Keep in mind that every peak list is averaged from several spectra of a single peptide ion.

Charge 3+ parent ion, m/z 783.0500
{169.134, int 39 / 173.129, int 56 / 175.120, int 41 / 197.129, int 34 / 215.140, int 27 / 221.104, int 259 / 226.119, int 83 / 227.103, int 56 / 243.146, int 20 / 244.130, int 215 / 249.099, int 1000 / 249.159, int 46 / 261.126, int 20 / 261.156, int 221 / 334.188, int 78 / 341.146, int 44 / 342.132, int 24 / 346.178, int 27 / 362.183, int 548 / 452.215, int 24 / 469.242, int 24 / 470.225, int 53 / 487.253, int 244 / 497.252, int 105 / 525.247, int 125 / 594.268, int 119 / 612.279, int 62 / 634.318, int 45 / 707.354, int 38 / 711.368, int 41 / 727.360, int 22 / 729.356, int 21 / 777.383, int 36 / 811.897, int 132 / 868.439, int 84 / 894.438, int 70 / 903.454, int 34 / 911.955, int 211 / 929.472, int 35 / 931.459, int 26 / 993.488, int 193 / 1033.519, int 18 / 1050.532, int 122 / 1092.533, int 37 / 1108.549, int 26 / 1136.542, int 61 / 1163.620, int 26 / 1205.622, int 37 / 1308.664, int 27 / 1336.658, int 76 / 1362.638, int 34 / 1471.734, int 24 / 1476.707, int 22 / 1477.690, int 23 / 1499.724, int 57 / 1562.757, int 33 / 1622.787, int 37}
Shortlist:
1) Q[Gln->pyro-Glu]HLYSISDEQLRPYFPENK (prob. 99%)
Formula: C107H155N27O33; Explained intensity: 81%; Source protein: Oligopeptidase A (prlC, P27298); Location: 343-361
Peak identities: a2 (221.104) | int PE (227.103) | y2-H2O (243.146) | y4^2 (244.130) | b2 (249.099) | int PY (261.126) | y2 (261.156) | a3 (334.188) | int PEN (341.146) | b3 (362.183) | y4-H2O (469.242) | y4-NH3 (470.225) | y4 (487.253) | a4 (497.252) | b4 (525.247) | b5-H2O (594.268) | b5 (612.279) | y5 (634.318) | b6-H2O (707.354) | b12^2 (727.360) | precursor-NH3^3 (777.383) | y13^2 (811.897) | y14^2 (868.439) | y7 (894.438) | y15^2 (911.955) | y16^2 (993.488) | y8-NH3 (1033.519) | y8 (1050.532) | y9 (1163.620) | y13 (1622.787)

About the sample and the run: Biological source: Escherichia coli. The method of fragmentation was HCD.